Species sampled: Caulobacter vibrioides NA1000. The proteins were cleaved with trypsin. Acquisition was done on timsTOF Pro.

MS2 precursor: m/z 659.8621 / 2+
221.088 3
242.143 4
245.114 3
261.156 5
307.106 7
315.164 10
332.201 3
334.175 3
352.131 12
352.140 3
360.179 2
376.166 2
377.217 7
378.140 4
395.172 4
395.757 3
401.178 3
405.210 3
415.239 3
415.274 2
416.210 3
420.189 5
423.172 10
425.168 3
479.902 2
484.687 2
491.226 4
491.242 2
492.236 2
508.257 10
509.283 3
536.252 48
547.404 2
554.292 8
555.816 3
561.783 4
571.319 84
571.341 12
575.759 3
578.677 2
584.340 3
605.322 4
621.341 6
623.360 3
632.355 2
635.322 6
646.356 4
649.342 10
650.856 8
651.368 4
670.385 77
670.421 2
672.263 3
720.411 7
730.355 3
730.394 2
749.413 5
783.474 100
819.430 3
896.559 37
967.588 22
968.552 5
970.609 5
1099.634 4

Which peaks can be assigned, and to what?
783.474: y7
571.319: y5
670.385: y6
536.252: b5
896.559: y8
967.588: y9
352.131: b3
423.172: b4
649.342: b6
508.257: a5
650.856: precursor-H2O^2
554.292: y5-NH3
621.341: a6
395.172: a4
221.088: b2
730.394: b7-H2O

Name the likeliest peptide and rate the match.
GYMALIVPVEAR 99%

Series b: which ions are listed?
b2, b3, b4, b5 and b6.

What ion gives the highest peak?
The ion y7 gives the peak at m/z 783.474; it corresponds to the last 7 residues (IVPVEAR), charge 1+.

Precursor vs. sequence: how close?
From the calculated m/z, 659.8630, an error of -1.4 ppm follows.

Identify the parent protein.
N-succinylarginine dihydrolase 1 (astB1, Q9AAL4), residues 305 to 316.